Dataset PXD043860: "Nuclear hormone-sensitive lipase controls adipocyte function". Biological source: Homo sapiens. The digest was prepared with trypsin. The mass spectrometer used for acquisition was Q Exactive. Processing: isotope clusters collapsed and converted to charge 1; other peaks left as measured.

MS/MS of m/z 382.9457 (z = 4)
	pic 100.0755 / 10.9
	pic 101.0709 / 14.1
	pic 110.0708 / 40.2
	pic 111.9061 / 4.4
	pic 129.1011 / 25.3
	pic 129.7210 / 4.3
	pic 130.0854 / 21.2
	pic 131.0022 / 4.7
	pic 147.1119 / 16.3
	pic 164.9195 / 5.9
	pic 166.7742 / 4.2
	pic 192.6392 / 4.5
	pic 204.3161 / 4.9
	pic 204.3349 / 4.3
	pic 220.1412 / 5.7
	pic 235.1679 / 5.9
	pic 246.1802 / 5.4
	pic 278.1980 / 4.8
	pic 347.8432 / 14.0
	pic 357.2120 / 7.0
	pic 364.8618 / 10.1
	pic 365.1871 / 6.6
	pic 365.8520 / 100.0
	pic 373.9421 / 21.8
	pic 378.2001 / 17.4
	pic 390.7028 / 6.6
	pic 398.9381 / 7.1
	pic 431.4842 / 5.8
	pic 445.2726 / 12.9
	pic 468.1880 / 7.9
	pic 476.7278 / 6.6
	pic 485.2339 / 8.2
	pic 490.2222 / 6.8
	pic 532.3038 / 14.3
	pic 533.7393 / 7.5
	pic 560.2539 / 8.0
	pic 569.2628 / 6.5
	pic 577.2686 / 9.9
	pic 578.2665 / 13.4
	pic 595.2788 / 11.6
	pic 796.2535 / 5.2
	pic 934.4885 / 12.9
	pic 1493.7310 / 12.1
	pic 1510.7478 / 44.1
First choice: ERPPDHQHSAQVK
Confidence: 0.99
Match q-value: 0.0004; From protein: Extended synaptotagmin-2 (ESYT2, A0FGR8); Protein positions: 661-673; Observed mass: 1527.754 Da
Identified fragments:
101.0709,immonium Q
110.0708,immonium H
129.1011,y1-H2O
130.0854,y1-NH3
147.1119,y1
246.1802,y2
357.2120,y3-NH3
365.1871,b3-H2O
390.7028,y7-NH3^2
445.2726,y4
490.2222,b8-H2O^2
532.3038,y5
533.7393,b9-H2O^2
569.2628,b10-H2O^2
577.2686,b5-H2O
578.2665,b10^2
595.2788,b5
934.4885,y8